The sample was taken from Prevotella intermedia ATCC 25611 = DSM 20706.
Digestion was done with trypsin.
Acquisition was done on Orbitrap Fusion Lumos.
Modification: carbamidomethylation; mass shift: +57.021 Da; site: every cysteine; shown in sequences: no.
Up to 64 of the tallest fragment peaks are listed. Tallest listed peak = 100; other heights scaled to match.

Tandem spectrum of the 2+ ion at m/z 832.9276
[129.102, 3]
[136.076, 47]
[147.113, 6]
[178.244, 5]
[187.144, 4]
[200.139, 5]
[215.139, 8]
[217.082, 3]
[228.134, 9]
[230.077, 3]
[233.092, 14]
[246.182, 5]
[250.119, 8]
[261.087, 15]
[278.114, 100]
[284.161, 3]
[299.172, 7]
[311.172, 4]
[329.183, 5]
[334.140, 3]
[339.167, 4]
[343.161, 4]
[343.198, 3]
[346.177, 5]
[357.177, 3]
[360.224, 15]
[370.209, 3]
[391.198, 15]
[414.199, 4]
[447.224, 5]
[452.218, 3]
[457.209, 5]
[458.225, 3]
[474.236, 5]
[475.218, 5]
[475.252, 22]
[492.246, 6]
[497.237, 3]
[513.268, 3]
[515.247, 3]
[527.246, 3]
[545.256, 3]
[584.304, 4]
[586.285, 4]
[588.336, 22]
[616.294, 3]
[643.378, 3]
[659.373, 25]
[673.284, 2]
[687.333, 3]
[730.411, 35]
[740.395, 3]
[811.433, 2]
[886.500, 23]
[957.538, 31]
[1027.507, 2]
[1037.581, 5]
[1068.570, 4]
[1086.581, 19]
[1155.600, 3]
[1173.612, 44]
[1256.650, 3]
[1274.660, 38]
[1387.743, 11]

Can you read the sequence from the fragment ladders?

Given a precursor m/z of 832.9276 and a charge of 2+, the neutral mass equals 1663.841 Da.

We read the y series from the C-terminus, starting from water plus a proton (19.018):
y1 147.113: +128.095 = K
y2 246.182: +99.069 = V
y3 360.224: +114.042 = N
y4 475.252: +115.028 = D
y5 588.336: +113.084 = L/I
y6 659.373: +71.037 = A
y7 730.411: +71.038 = A
y? 886.500: +156.089 = a gap that may be R, or G + V (this step gives no order)
y? 957.538: +71.038 = A
y? 1086.581: +129.043 = E
y? 1173.612: +87.031 = S
y? 1274.660: +101.048 = T
y? 1387.743: +113.083 = L/I
Final y -> MH+: 277.10 = a gap that may be N + Y (this step gives no order)

b fragments, read from the N-terminus, starting with one proton (1.007):
b2 278.114: +277.107 = a gap that may be N + Y (this step gives no order)
b3 391.198: +113.084 = L/I
b4 492.246: +101.048 = T

Combined: {277.107}LTSEA{156.089}AALDNVK. These steps give only the mass of each gap. Leu and Ile weigh the same, so both are written L.

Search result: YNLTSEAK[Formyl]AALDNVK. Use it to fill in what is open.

YN accounts for the 277.107 gap (calc. 277.106).
K[Formyl] accounts for the 156.089 gap (calc. 156.090).
Whole peptide: calculated 1663.842 Da, measured 1663.841.

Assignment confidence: probable
Fragment matches:
129.10 y(1)-H2O
136.08 immonium Y
147.11 y(1)
187.14 int. LT-CO
200.14 int. NL-CO
215.14 int. LT
217.08 int. SE
228.13 int. NL
230.08 int. DN
246.18 y(2)
250.12 a(2)
261.09 b(2)-NH3
278.11 b(2)
299.17 int. AK[Formyl]A
311.17 int. NLT-H2O
329.18 int. NLT
339.17 int. EAK[Formyl]-H2O
343.16 int. LDN
343.20 y(3)-NH3
357.18 int. EAK[Formyl]
360.22 y(3)
370.21 int. AK[Formyl]AA
391.20 b(3)
414.20 int. ALDN
458.23 y(4)-NH3
474.24 b(4)-H2O
475.22 b(4)-NH3
475.25 y(4)
492.25 b(4)
588.34 y(5)
659.37 y(6)
730.41 y(7)
886.50 y(8)
957.54 y(9)
1068.57 y(10)-H2O
1086.58 y(10)
1155.60 y(11)-H2O
1173.61 y(11)
1256.65 y(12)-H2O
1274.66 y(12)
1387.74 y(13)